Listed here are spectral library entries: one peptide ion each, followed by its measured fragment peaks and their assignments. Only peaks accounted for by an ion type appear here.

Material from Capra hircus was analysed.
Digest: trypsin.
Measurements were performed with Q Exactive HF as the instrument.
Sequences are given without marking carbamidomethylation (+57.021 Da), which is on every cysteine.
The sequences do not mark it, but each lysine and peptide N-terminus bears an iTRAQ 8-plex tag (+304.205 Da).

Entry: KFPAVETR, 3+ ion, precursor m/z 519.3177
102.06 (int. 19) [imm(E)]
112.09 (int. 18) [imm(R-NH3)]
158.09 (int. 30) [y1-NH3]
175.12 (int. 96) [y1]
259.14 (int. 15) [y2-NH3]
268.17 (int. 14) [internal-PAV]
276.17 (int. 100) [y2]
336.69 (int. 16) [y6 2+]
369.26 (int. 77) [b1 2+]
397.21 (int. 12) [internal-PAVE]
442.79 (int. 22) [b2 2+]
491.33 (int. 13) [b3 2+]
504.28 (int. 17) [y4]
526.84 (int. 30) [b4 2+]
575.32 (int. 21) [y5]
672.37 (int. 71) [y6]
802.42 (int. 13) [y7-NH3]
819.43 (int. 50) [y7]
Estimated confidence: confident

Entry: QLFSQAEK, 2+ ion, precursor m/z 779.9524
101.07 (int. 7) [imm(Q)]
305.21 (int. 25) [tag ion]
405.27 (int. 14) [a1]
433.27 (int. 100) [b1]
451.31 (int. 31) [y1]
518.35 (int. 14) [a2]
546.35 (int. 36) [b2]
580.36 (int. 11) [y2]
651.39 (int. 11) [y3]
665.43 (int. 13) [a3]
693.42 (int. 24) [b3]
762.44 (int. 13) [b4-H2O]
866.49 (int. 9) [y5]
890.51 (int. 8) [b5-H2O]
908.51 (int. 11) [b5]
979.55 (int. 10) [b6]
1013.56 (int. 8) [y6]
1108.62 (int. 6) [y7-H2O]
1126.63 (int. 12) [y7]
Estimated confidence: confident

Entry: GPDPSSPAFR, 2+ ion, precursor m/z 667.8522
112.09 (int. 2) [imm(R-NH3)]
141.10 (int. 3) [internal-PA-CO]
157.10 (int. 2) [internal-PS-CO]
158.09 (int. 3) [y1-NH3]
169.10 (int. 4) [internal-PA]
175.12 (int. 14) [y1]
185.09 (int. 2) [internal-PS]
254.11 (int. 3) [internal-PSS-H2O]
256.13 (int. 2) [internal-SPA]
272.12 (int. 2) [internal-PSS]
305.16 (int. 5) [y2-NH3]
316.17 (int. 2) [internal-PAF]
322.19 (int. 2) [y2]
362.23 (int. 16) [b1]
376.20 (int. 1) [y3-NH3]
440.22 (int. 2) [internal-PSSPA]
473.25 (int. 10) [y4-NH3]
490.28 (int. 8) [y4]
560.28 (int. 1) [y5-NH3]
574.31 (int. 14) [b3]
577.31 (int. 3) [y5]
587.28 (int. 2) [internal-PSSPAF]
664.35 (int. 2) [y6]
743.38 (int. 6) [y7-H2O]
744.37 (int. 5) [y7-NH3]
761.39 (int. 100) [y7]
827.41 (int. 1) [b6-H2O]
845.43 (int. 1) [b6]
859.40 (int. 2) [y8-NH3]
Estimated confidence: confident

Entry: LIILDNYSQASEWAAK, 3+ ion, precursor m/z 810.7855
101.07 (int. 20) [imm(Q)]
102.06 (int. 8) [imm(E)]
136.08 (int. 98) [imm(Y)]
159.09 (int. 61) [imm(W)]
200.10 (int. 7) [internal-QA]
216.10 (int. 23) [internal-SQ]
230.08 (int. 9) [internal-DN]
258.12 (int. 6) [internal-WA]
287.14 (int. 6) [internal-SQA]
305.21 (int. 19) [tag ion]
342.20 (int. 5) [internal-ILD]
343.16 (int. 11) [internal-LDN]
381.72 (int. 6) [y4-NH3 2+]
390.29 (int. 6) [a1]
418.29 (int. 88) [b1]
451.31 (int. 52) [y1]
503.38 (int. 11) [a2]
522.35 (int. 66) [y2]
531.38 (int. 100) [b2]
593.39 (int. 51) [y3]
616.47 (int. 8) [a3]
644.46 (int. 87) [b3]
757.54 (int. 27) [b4]
779.47 (int. 28) [y4]
872.57 (int. 48) [b5]
908.50 (int. 7) [y5]
986.62 (int. 59) [b6]
995.54 (int. 10) [y6]
1066.59 (int. 5) [y7]
1218.71 (int. 10) [b8-H2O]
1219.69 (int. 8) [b8-NH3]
1236.70 (int. 5) [b8]
Estimated confidence: confident